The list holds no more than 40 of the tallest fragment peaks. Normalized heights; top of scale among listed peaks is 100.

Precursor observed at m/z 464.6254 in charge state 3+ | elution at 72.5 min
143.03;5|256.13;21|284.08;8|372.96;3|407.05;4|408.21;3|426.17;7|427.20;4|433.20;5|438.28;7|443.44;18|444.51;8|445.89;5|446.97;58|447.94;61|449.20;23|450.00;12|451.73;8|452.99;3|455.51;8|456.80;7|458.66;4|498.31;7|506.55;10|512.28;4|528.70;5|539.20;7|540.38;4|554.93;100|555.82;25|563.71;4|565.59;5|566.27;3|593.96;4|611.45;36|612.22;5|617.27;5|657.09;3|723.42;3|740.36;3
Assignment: [Carbamidomethyl]-ILLETLLLAAHK (prob. 85%); or other (prob. 15%)
Molecular formula: C65H114N16O17 | Calculated mass: 1390.8548 Da | Precursor mass error: -0.3 ppm | Cleavages seen: 4 of 11 | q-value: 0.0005 | Observed mass: 1390.854 Da | Order not fixed by the main ion series: L2-L6, A9-K12
Fragment matches: 256.13 a2 or y7^3+, 426.17 y4, 539.20 y5, 554.93 y10^2+ or b10^2+, 611.45 y11^2+, 740.36 b6

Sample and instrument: Recorded for this sample: material: liver. Proteolytic enzyme: trypsin. Spectra were acquired by CID fragmentation. Expect fragment mass errors of up to 0.5 m/z.